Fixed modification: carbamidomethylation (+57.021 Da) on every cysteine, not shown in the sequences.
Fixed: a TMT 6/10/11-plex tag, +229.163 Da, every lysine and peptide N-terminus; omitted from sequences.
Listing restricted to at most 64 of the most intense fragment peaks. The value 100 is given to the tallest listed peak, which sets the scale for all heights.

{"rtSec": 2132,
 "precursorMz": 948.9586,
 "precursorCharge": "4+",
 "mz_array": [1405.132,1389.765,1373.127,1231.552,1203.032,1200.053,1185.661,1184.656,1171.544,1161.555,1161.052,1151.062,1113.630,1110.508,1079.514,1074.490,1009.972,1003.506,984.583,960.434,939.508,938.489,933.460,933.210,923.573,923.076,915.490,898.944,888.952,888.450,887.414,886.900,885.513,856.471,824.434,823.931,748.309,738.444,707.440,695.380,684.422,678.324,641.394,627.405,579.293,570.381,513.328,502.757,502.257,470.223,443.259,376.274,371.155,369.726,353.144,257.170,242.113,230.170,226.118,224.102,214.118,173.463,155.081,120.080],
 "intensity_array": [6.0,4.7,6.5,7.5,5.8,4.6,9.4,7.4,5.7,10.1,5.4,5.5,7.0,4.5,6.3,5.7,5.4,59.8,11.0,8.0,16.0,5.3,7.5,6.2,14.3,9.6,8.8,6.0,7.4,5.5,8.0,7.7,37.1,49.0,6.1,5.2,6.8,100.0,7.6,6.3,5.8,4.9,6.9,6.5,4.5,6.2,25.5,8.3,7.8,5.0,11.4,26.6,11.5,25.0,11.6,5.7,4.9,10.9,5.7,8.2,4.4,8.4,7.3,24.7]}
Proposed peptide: LGLGGGGDM[Oxidation]PGSEVYDFVEAADGFAEVFPQHK + a sodium ion in place of a proton (+21.982 Da) (site open)
Confidence in the match: possible, 40%
Measured neutral mass: 3791.805 Da
Peak labels: 376.274 y(1) +K | 513.328 y(2) +H | 257.170 y(2) 2+ | 641.394 y(3) +Q | 738.444 y(4) +P | 369.726 y(4) 2+ | 885.513 y(5) +F | 443.259 y(5) 2+ | 984.583 y(6) +V | 1113.630 y(7) +E | 1184.656 y(8) +A | 1079.514 y(17) 2+ | 1161.052 y(18) 2+ +Y | 570.381 b(4) | 627.405 b(5) +G | 684.422 b(6) +G | 856.471 b(8) +GD | 1003.506 b(9) +M[Oxidation] | 939.508 b(9)-CH4SO | 155.081 internal-PG | 224.102 internal-PGS-H2O | 226.118 internal-PQ | 242.113 internal-PGS | 371.155 internal-PGSE | 470.223 internal-PGSEV | 120.080 imm F | 230.170 intact tag | 1161.555 y(18) 2+ iso1 | 1185.661 y(8) iso1

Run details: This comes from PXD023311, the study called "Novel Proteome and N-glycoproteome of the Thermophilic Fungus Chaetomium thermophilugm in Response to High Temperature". The sample was taken from Thermochaetoides thermophila. The study asks how the thermophilic fungus Chaetomium thermophilum adapts to high temperature. Mycelia grown for 3 days at the minimum, optimum and maximum growth temperatures (30, 50 and 55 °C) were compared by TMT-labelled quantitative proteomics and HILIC-enriched N-glycoproteomics. Sample details: strain: CGMCC 3.17990; material: mycelium; medium: CCM medium; time: 3 days growth; temperature: 30, 50 and 55 °C mixed in one TMT set; fraction: 16. Digested with trypsin. Peptides were fragmented with HCD and the spectra were recorded on Q Exactive Plus.